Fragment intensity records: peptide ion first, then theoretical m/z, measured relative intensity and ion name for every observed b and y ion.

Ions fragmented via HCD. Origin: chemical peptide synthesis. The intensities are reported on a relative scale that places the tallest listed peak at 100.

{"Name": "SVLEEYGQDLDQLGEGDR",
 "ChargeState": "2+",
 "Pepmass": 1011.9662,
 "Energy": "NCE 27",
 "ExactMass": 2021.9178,
 "mzs": [175.119, 187.108, 290.146, 300.192, 347.167, 429.234, 476.210, 533.231, 558.277, 646.315, 721.340, 733.331, 774.374, 778.362, 797.853, 862.374, 889.401, 906.420, 918.916, 1002.485, 1021.447, 1117.512, 1134.531, 1245.571, 1249.558, 1302.592, 1377.617, 1465.655, 1490.701, 1594.698, 1723.741, 1836.825],
 "intensities": [14, 36, 5, 31, 39, 29, 13, 88, 23, 37, 13, 10, 34, 6, 4, 6, 47, 5, 14, 32, 9, 49, 5, 22, 6, 100, 4, 60, 5, 28, 11, 3],
 "assignment": ["y1", "b2", "y2", "b3", "y3", "b4", "y4", "y5", "b5", "y6", "b6", "y13^2", "y7", "b7", "y14^2", "y15^2", "y8", "b8", "y16^2", "y9", "b9", "y10", "b10", "y11", "b11", "y12", "b12", "y13", "b13", "y14", "y15", "y16"]}

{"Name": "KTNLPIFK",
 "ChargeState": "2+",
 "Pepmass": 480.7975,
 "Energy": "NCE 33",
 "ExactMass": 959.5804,
 "mzs": [147.113, 230.150, 277.668, 294.181, 344.193, 407.265, 457.277, 504.318, 554.330, 617.402, 667.414, 731.445, 814.482, 832.493],
 "intensities": [52, 5, 2, 73, 4, 5, 29, 100, 13, 14, 33, 36, 17, 75],
 "assignment": ["y1", "b2", "b5^2", "y2", "b3", "y3", "b4", "y4", "b5", "y5", "b6", "y6", "b7", "y7"]}

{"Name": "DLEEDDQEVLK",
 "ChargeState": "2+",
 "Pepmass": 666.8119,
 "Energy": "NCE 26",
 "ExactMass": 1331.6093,
 "mzs": [147.113, 229.118, 260.197, 358.161, 359.265, 423.714, 487.203, 488.308, 552.756, 602.230, 609.298, 616.366, 731.393, 845.316, 846.420, 974.359, 975.463, 1073.427, 1104.505],
 "intensities": [31, 98, 38, 40, 15, 4, 8, 12, 17, 4, 4, 15, 25, 4, 71, 4, 100, 2, 83],
 "assignment": ["y1", "b2", "y2", "b3", "y3", "y7^2", "b4", "y4", "y9^2", "b5", "y10^2", "y5", "y6", "b7", "y7", "b8", "y8", "b9", "y9"]}

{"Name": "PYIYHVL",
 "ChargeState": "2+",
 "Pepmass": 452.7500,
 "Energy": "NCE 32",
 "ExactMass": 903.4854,
 "mzs": [132.102, 261.123, 337.668, 368.229, 374.207, 531.293, 537.271, 644.377, 674.330, 807.440],
 "intensities": [100, 62, 46, 62, 52, 25, 25, 24, 38, 22],
 "assignment": ["y1", "b2", "b5^2", "y3", "b3", "y4", "b4", "y5", "b5", "y6"]}

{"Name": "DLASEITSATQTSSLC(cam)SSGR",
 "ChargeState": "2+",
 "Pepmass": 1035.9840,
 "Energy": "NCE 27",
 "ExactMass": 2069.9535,
 "mzs": [175.119, 229.118, 232.140, 300.155, 319.172, 387.187, 406.204, 516.230, 566.235, 629.314, 679.319, 730.362, 766.351, 778.373, 817.394, 842.894, 853.383, 886.410, 888.431, 954.431, 989.479, 1082.490, 1183.537, 1218.585, 1254.574, 1341.606, 1442.654, 1555.738, 1684.781, 1771.813],
 "intensities": [2, 20, 7, 18, 8, 8, 18, 28, 27, 21, 13, 14, 21, 3, 4, 3, 33, 4, 4, 52, 4, 35, 87, 3, 50, 62, 100, 26, 7, 3],
 "assignment": ["y1", "b2", "y2", "b3", "y3", "b4", "y4", "b5", "y5", "b6", "y6", "b7", "y7", "y15^2", "b8", "y16^2", "y8", "y17^2", "b9", "y9", "b10", "y10", "y11", "b12", "y12", "y13", "y14", "y15", "y16", "y17"]}

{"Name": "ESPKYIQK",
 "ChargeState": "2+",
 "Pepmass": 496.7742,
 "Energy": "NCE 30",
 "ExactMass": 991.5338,
 "mzs": [147.113, 217.082, 275.171, 340.211, 388.255, 388.737, 432.253, 551.319, 679.414, 718.377, 776.466, 846.436],
 "intensities": [24, 11, 9, 3, 8, 100, 23, 21, 8, 6, 38, 5],
 "assignment": ["y1", "b2", "y2", "y5^2", "y3", "y6^2", "y7^2", "y4", "y5", "b6", "y6", "b7"]}

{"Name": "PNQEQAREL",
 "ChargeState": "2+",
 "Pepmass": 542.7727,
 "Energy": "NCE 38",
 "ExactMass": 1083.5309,
 "mzs": [132.102, 212.103, 261.145, 340.162, 412.704, 417.246, 469.204, 477.225, 488.283, 597.263, 616.341, 668.300, 745.384, 873.442, 953.444, 987.485],
 "intensities": [4, 68, 2, 20, 2, 19, 9, 5, 39, 4, 60, 1, 58, 65, 13, 100],
 "assignment": ["y1", "b2", "y2", "b3", "b7^2", "y3", "b4", "b8^2", "y4", "b5", "y5", "b6", "y6", "y7", "b8", "y8"]}

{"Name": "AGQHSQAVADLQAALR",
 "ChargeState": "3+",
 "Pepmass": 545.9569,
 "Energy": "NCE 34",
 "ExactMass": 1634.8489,
 "mzs": [129.066, 175.119, 279.672, 288.203, 305.141, 336.214, 340.659, 359.240, 390.193, 394.183, 425.712, 430.277, 481.215, 483.225, 558.336, 609.274, 671.420, 680.311, 779.379, 786.447, 850.417, 857.484, 956.552, 965.444, 1027.589, 1078.528],
 "intensities": [1, 32, 1, 10, 5, 4, 13, 32, 10, 10, 4, 100, 11, 9, 98, 29, 48, 100, 36, 53, 10, 80, 6, 45, 1, 5],
 "assignment": ["b2", "y1", "y5^2", "y2", "b6^2", "y6^2", "b7^2", "y3", "b8^2", "b4", "b9^2", "y4", "b5", "b10^2", "y5", "b6", "y6", "b7", "b8", "y7", "b9", "y8", "y9", "b10", "y10", "b11"]}

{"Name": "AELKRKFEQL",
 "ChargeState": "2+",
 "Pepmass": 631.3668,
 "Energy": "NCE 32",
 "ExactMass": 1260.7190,
 "mzs": [132.102, 201.087, 260.160, 474.785, 501.790, 531.327, 565.819, 595.848, 598.367, 726.462, 820.468, 873.531, 948.562, 1002.573, 1061.647],
 "intensities": [12, 55, 20, 17, 39, 65, 100, 23, 12, 26, 23, 23, 31, 62, 28],
 "assignment": ["y1", "b2", "y2", "y7^2", "b8^2", "y8^2", "b9^2", "y9^2", "b5", "b6", "y6", "b7", "y7", "b8", "y8"]}

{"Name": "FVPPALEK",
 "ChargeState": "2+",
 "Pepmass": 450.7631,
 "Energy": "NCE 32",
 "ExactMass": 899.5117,
 "mzs": [147.113, 247.144, 276.155, 279.168, 327.695, 389.239, 460.277, 557.329, 654.382],
 "intensities": [4, 9, 3, 7, 57, 4, 5, 36, 100],
 "assignment": ["y1", "b2", "y2", "y5^2", "y6^2", "y3", "y4", "y5", "y6"]}

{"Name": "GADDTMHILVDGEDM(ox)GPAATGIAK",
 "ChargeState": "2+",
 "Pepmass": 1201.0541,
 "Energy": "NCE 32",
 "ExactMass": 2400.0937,
 "mzs": [147.113, 218.150, 244.093, 331.234, 388.255, 460.167, 489.303, 560.340, 591.208, 728.267, 728.430, 785.452, 841.351, 905.954, 932.487, 954.435, 1047.514, 1053.503, 1092.483, 1168.530, 1233.578, 1348.605, 1354.594, 1447.673, 1469.621, 1560.757, 1673.841],
 "intensities": [9, 24, 6, 7, 30, 12, 40, 17, 7, 87, 14, 21, 100, 12, 14, 56, 9, 34, 5, 35, 22, 26, 6, 15, 14, 21, 10],
 "assignment": ["y1", "y2", "b3", "y3", "y4", "b5", "y5", "y6", "b6", "b7", "y8", "y9", "b8", "y18^2", "y10", "b9", "y11", "b10", "b22^2", "b11", "y13", "y14", "b13", "y15", "b14", "y16", "y17"]}

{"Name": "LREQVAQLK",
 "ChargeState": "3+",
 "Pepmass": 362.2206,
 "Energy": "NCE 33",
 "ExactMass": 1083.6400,
 "mzs": [147.113, 200.121, 230.150, 260.197, 264.150, 270.192, 388.255, 399.235, 459.293, 486.285, 527.294, 558.361, 626.362, 686.420, 697.399, 825.458],
 "intensities": [66, 3, 2, 67, 6, 29, 13, 41, 93, 6, 100, 12, 9, 2, 3, 2],
 "assignment": ["y1", "b3^2", "y4^2", "y2", "b4^2", "b2", "y3", "b3", "y4", "y8^2", "b4", "y5", "b5", "y6", "b6", "b7"]}

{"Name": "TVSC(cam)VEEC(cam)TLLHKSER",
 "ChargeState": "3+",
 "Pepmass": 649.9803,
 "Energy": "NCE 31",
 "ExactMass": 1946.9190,
 "mzs": [175.119, 201.123, 288.155, 304.162, 328.677, 391.194, 448.186, 519.289, 572.301, 636.822, 656.347, 701.343, 750.877, 769.432, 822.890, 830.893, 874.409, 882.516, 983.563, 1143.594, 1272.636, 1401.679],
 "intensities": [5, 30, 4, 2, 2, 9, 2, 9, 6, 10, 17, 29, 30, 10, 1, 13, 100, 4, 4, 4, 3, 4],
 "assignment": ["y1", "b2", "b3", "y2", "y5^2", "y3", "b4", "y4", "y9^2", "y10^2", "y5", "y11^2", "y12^2", "y6", "b14^2", "y13^2", "y14^2", "y7", "y8", "y9", "y10", "y11"]}

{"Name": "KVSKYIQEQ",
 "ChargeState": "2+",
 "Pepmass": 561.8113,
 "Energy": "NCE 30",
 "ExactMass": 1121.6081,
 "mzs": [147.076, 228.171, 276.119, 315.203, 404.178, 424.255, 443.298, 488.777, 517.262, 606.361, 680.325, 719.445, 847.504, 895.452, 976.546, 994.520],
 "intensities": [100, 12, 18, 7, 15, 4, 15, 11, 5, 7, 7, 22, 31, 56, 29, 30],
 "assignment": ["y1", "b2", "y2", "b3", "y3", "b7^2", "b4", "b8^2", "y4", "b5", "y5", "b6", "b7", "y7", "b8", "y8"]}